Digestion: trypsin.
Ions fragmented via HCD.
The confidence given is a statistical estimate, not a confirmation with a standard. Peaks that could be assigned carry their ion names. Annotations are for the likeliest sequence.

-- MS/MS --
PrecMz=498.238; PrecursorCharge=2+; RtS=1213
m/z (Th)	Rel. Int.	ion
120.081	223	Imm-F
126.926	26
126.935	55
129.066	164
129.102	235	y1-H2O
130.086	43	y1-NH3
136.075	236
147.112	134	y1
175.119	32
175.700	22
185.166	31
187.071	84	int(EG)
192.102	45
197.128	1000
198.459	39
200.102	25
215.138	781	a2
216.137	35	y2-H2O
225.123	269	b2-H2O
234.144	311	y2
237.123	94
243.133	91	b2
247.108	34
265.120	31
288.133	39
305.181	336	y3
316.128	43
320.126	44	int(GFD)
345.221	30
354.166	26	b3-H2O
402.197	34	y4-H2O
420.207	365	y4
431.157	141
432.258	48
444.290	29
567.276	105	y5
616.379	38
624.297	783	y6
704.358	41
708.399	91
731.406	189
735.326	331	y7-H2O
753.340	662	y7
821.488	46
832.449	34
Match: EIEGFDASK
Probability: 0.99
Modifications: none; Chemical formula: C43H66N10O17; Theoretical neutral mass: 994.4607 Da; Bonds covered: 7 of 8; Observed mass: 994.461 Da
Another precursor seems to contribute: YTDAISAVR, 2+, precursor 498.26. Ions: y1 175.12, b2 265.12, y3 345.22, y4 432.26, y6 616.38, y7 731.41, y8 832.45